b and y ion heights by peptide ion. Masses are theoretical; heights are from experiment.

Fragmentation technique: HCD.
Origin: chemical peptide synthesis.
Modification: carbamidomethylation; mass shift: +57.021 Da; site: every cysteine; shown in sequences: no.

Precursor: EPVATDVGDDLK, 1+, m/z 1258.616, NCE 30
peak 147.113 I=80 (y1)
peak 260.197 I=220 (y2)
peak 375.224 I=190 (y3)
peak 397.208 I=110 (b4)
peak 490.251 I=130 (y4)
peak 498.256 I=80 (b5)
peak 547.272 I=780 (y5)
peak 613.283 I=200 (b6)
peak 646.341 I=1000 (y6)
peak 712.351 I=220 (b7)
peak 761.368 I=390 (y7)
peak 862.415 I=390 (y8)
peak 884.400 I=80 (b9)
peak 933.452 I=580 (y9)
peak 999.427 I=250 (b10)
peak 1032.521 I=120 (y10)
peak 1112.511 I=100 (b11)
peak 1129.573 I=300 (y11)

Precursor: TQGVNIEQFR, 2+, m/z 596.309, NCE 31
peak 175.119 I=60 (y1)
peak 230.114 I=410 (b2)
peak 287.135 I=230 (b3)
peak 322.187 I=50 (y2)
peak 386.203 I=30 (b4)
peak 450.246 I=100 (y3)
peak 579.289 I=280 (y4)
peak 692.373 I=140 (y5)
peak 806.416 I=490 (y6)
peak 905.484 I=120 (y7)
peak 962.505 I=1000 (y8)

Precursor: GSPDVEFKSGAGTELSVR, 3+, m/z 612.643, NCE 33
peak 145.061 I=180 (b2)
peak 175.119 I=240 (y1)
peak 361.219 I=220 (y3)
peak 456.209 I=30 (b5)
peak 474.227 I=40 (b9^2+)
peak 474.303 I=360 (y4)
peak 552.804 I=330 (y11^2+)
peak 603.346 I=290 (y5)
peak 626.338 I=370 (y12^2+)
peak 690.859 I=280 (y13^2+)
peak 704.394 I=110 (y6)
peak 740.394 I=390 (y14^2+)
peak 761.415 I=460 (y7)
peak 797.907 I=500 (y15^2+)
peak 832.452 I=160 (y8)
peak 846.434 I=240 (y16^2+)
peak 889.474 I=420 (y9)
peak 976.506 I=1000 (y10)
peak 1104.601 I=170 (y11)
peak 1251.669 I=40 (y12)

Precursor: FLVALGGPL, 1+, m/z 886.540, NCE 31
peak 229.155 I=1000 (y2)
peak 261.160 I=740 (b2)
peak 286.176 I=310 (y3)
peak 343.198 I=250 (y4)
peak 360.228 I=770 (b3)
peak 431.265 I=770 (b4)
peak 456.282 I=320 (y5)
peak 527.319 I=240 (y6)
peak 544.349 I=120 (b5)
peak 601.371 I=80 (b6)
peak 626.387 I=60 (y7)
peak 658.392 I=100 (b7)

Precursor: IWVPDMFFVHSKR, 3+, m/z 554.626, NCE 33
peak 175.119 I=100 (y1)
peak 264.156 I=10 (y4^2+)
peak 300.171 I=600 (b2)
peak 303.214 I=20 (y2)
peak 387.224 I=20 (y6^2+)
peak 390.246 I=110 (y3)
peak 399.239 I=30 (b3)
peak 460.759 I=40 (y7^2+)
peak 526.279 I=210 (y8^2+)
peak 527.305 I=230 (y4)
peak 583.792 I=120 (y9^2+)
peak 626.373 I=190 (y5)
peak 632.319 I=1000 (y10^2+)
peak 681.853 I=250 (y11^2+)
peak 773.442 I=230 (y6)
peak 920.510 I=150 (y7)
peak 1051.551 I=90 (y8)
peak 1166.578 I=110 (y9)
peak 1263.630 I=80 (y10)

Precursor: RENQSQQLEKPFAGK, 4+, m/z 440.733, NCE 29
peak 147.113 I=230 (y1)
peak 200.601 I=30 (b3^2+)
peak 204.134 I=250 (y2)
peak 260.150 I=190 (y5^2+)
peak 264.630 I=80 (b4^2+)
peak 275.171 I=230 (y3)
peak 286.151 I=250 (b2)
peak 308.146 I=130 (b5^2+)
peak 324.197 I=80 (y6^2+)
peak 388.719 I=120 (y7^2+)
peak 400.194 I=670 (b3)
peak 422.240 I=140 (y4)
peak 445.261 I=510 (y8^2+)
peak 509.290 I=280 (y9^2+)
peak 519.293 I=1000 (y5)
peak 528.253 I=700 (b4)
peak 573.319 I=130 (y10^2+)
peak 615.284 I=380 (b5)
peak 616.835 I=310 (y11^2+)
peak 647.388 I=320 (y6)
peak 743.343 I=110 (b6)
peak 776.430 I=280 (y7)
peak 871.402 I=50 (b7)
peak 889.514 I=150 (y8)
peak 1017.573 I=40 (y9)

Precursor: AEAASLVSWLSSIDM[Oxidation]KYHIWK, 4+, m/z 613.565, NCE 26
peak 147.113 I=32 (y1)
peak 201.087 I=602 (b2)
peak 272.124 I=183 (b3)
peak 333.192 I=118 (y2)
peak 343.161 I=65 (b4)
peak 430.193 I=54 (b5)
peak 446.276 I=32 (y3)
peak 475.239 I=32 (y11^3+)
peak 511.268 I=21 (y7^2+)
peak 512.934 I=11 (y12^3+)
peak 543.277 I=172 (b6)
peak 568.781 I=32 (y8^2+)
peak 574.961 I=43 (y13^3+)
peak 583.335 I=32 (y4)
peak 603.971 I=97 (y14^3+)
peak 625.324 I=65 (y9^2+)
peak 636.994 I=21 (y15^3+)
peak 642.346 I=118 (b7)
peak 668.840 I=172 (y10^2+)
peak 669.328 I=118 (b18^3+)
peak 674.689 I=21 (y16^3+)
peak 703.699 I=65 (y17^3+)
peak 712.356 I=957 (y11^2+)
peak 727.378 I=32 (y18^3+)
peak 729.378 I=65 (b8)
peak 746.398 I=21 (y5)
peak 751.057 I=32 (y19^3+)
peak 768.898 I=559 (y12^2+)
peak 853.427 I=21 (b16^2+)
peak 861.937 I=312 (y13^2+)
peak 905.453 I=1000 (y14^2+)
peak 915.457 I=21 (b9)
peak 954.987 I=452 (y15^2+)
peak 1011.529 I=75 (y16^2+)
peak 1021.529 I=21 (y7)
peak 1055.046 I=183 (y17^2+)
peak 1136.556 I=54 (y8)
peak 1336.672 I=21 (y10)
peak 1423.704 I=32 (y11)

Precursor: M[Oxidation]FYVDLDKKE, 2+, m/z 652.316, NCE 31
peak 148.060 I=31 (y1)
peak 276.155 I=250 (y2)
peak 295.111 I=479 (b2)
peak 404.250 I=323 (y3)
peak 458.174 I=521 (b3)
peak 505.264 I=62 (y8^2+)
peak 519.277 I=104 (y4)
peak 557.243 I=62 (b4)
peak 578.798 I=83 (y9^2+)
peak 632.361 I=146 (y5)
peak 672.270 I=42 (b5)
peak 747.388 I=333 (y6)
peak 785.354 I=21 (b6)
peak 846.457 I=292 (y7)
peak 900.381 I=1000 (b7)
peak 1009.520 I=448 (y8)
peak 1156.589 I=73 (y9)

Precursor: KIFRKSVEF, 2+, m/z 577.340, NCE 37
peak 166.086 I=433 (y1)
peak 242.186 I=52 (b2)
peak 295.129 I=41 (y2)
peak 380.745 I=62 (b6^2+)
peak 389.255 I=21 (b3)
peak 430.279 I=206 (b7^2+)
peak 494.801 I=361 (b8^2+)
peak 513.293 I=41 (y8^2+)
peak 545.356 I=155 (b4)
peak 609.324 I=52 (y5)
peak 673.451 I=144 (b5)
peak 760.483 I=165 (b6)
peak 765.425 I=227 (y6)
peak 859.551 I=237 (b7)
peak 912.494 I=1000 (y7)
peak 988.594 I=186 (b8)
peak 1025.578 I=639 (y8)

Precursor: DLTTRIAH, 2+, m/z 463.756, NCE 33
peak 156.077 I=770 (y1)
peak 227.114 I=140 (y2)
peak 229.118 I=160 (b2)
peak 330.166 I=30 (b3)
peak 340.198 I=30 (y3)
peak 349.701 I=160 (y6^2+)
peak 406.243 I=160 (y7^2+)
peak 496.299 I=60 (y4)
peak 587.315 I=190 (b5)
peak 597.347 I=310 (y5)
peak 698.394 I=1000 (y6)
peak 700.399 I=110 (b6)
peak 771.436 I=360 (b7)
peak 811.478 I=10 (y7)